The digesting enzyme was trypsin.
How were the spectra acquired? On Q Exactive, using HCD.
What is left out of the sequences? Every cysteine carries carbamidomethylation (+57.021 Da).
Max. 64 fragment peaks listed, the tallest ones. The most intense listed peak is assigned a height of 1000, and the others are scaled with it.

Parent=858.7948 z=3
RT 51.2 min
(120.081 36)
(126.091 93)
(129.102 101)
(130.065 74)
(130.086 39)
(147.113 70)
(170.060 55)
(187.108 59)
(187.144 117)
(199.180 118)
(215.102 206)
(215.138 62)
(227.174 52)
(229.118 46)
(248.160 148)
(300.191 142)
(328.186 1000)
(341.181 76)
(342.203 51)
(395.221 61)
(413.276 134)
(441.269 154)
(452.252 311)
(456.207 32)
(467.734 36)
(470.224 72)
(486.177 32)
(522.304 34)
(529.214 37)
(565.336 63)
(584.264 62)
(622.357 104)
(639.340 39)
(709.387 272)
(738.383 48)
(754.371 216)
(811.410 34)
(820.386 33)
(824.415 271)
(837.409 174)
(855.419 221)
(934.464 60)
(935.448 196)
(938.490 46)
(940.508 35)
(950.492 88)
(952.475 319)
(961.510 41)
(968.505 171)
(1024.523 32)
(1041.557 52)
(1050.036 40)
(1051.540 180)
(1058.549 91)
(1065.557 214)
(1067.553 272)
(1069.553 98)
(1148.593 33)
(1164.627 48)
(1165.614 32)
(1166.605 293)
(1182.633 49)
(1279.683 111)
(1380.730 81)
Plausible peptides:
1. VDIIPDKENK(+42.01)TLTIQDSGIGFTK	60%
2. VDIIPDK(+42.01)ENKTLTIQDSGIGFTK	25%
The peaks do not settle the modification site.
Assignments (top candidate):
328.186	b3
952.475	y9
452.252	y4
1166.605	y11
709.387	y7
1067.553	y19^2
824.415	y8
754.371	int PDKENK(+42.01)
1065.557	y10
215.102	b2
935.448	y9-NH3
968.505	b17-NH3^2
441.269	b4
248.160	y2
300.191	a3
413.276	a4
199.180	int II-CO
187.144	int TL-CO
1279.683	y12
622.357	y6
129.102	y1-H2O
126.091	Imm-K(ac)-NH3
1058.549	y19-H2O^2
1380.730	y13
341.181	int PDK
470.224	int PDKE
147.113	y1
565.336	y5
584.264	int PDKEN
215.138	int TL
934.464	y9-H2O
187.108	a2
227.174	int II
342.203	int DII
229.118	int DI
961.510	y17^2
639.340	b11-H2O^2
130.086	y1-NH3
120.081	Imm-F
467.734	y9-H2O^2
1148.593	y11-H2O
1024.523	b9